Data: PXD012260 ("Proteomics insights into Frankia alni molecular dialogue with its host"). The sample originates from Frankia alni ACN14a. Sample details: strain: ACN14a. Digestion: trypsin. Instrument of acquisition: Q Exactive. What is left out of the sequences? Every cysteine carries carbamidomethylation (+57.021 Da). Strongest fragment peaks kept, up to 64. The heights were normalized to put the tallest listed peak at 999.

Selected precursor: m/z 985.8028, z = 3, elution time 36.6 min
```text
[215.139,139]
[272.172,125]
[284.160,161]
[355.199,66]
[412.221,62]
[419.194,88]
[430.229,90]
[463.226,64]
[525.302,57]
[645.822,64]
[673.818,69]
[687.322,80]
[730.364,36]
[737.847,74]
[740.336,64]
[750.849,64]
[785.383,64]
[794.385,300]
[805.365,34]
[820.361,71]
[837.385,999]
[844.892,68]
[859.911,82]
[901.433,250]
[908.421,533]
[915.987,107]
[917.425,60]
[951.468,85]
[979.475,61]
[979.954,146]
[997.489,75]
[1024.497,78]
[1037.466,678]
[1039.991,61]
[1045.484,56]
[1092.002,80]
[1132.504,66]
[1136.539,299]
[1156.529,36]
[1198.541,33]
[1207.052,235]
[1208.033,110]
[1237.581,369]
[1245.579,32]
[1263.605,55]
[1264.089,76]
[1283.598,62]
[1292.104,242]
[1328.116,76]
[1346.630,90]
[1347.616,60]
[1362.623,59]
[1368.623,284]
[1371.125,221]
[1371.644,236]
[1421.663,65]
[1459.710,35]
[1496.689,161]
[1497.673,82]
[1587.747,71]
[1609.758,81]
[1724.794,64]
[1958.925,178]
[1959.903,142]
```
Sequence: ITSAGLTESHPHDIQMTVEAPNYNSSR
ID confidence: 0.99
Could also be: none in contention
Modifications: none
Monoisotopic mass: 2954.3828 Da
Error: +1.3 ppm
Protein: Inosine-5'-monophosphate dehydrogenase (guaB, Q0RRL5)
Location: 484-510
Species: Frankia alni
Precursor neutral mass: 2954.387 Da
Residues the ladder does not order: S3-A4, S9-H10, P11-H12, N22-Y23, N24-S25, S26-R27
Peaks accounted for:
b(2): 215.139
b(3)-H2O: 284.160
b(4)-H2O: 355.199
b(5)-H2O: 412.221
y(7)^2+: 419.194
b(5): 430.229
y(4): 463.226
b(6)-H2O: 525.302
b(13)^2+: 673.818
b(14)^2+: 730.364
y(6): 740.336
b(15)-H2O^2+: 785.383
b(15)^2+: 794.385
y(7)-NH3: 820.361
y(7): 837.385
b(16)^2+: 859.911
b(17)-H2O^2+: 901.433
y(8): 908.421
b(18)-NH3^2+: 951.468
b(10)-H2O: 979.475
y(17)^2+: 979.954
b(10): 997.489
b(19)^2+: 1024.497
y(9): 1037.466
y(18)-NH3^2+: 1039.991
y(19)^2+: 1092.002
y(10): 1136.539
y(20)^2+: 1156.529
y(21)-NH3^2+: 1198.541
y(21)^2+: 1207.052
y(11): 1237.581
y(22)^2+: 1263.605
y(23)-NH3^2+: 1283.598
y(23)^2+: 1292.104
b(13): 1346.630
b(25)^2+: 1347.616
y(25)-NH3^2+: 1362.623
y(12): 1368.623
y(25)^2+: 1371.125
y(26)^2+: 1421.663
b(14): 1459.710
y(13): 1496.689
b(15): 1587.747
y(14): 1609.758
y(15): 1724.794
y(17): 1958.925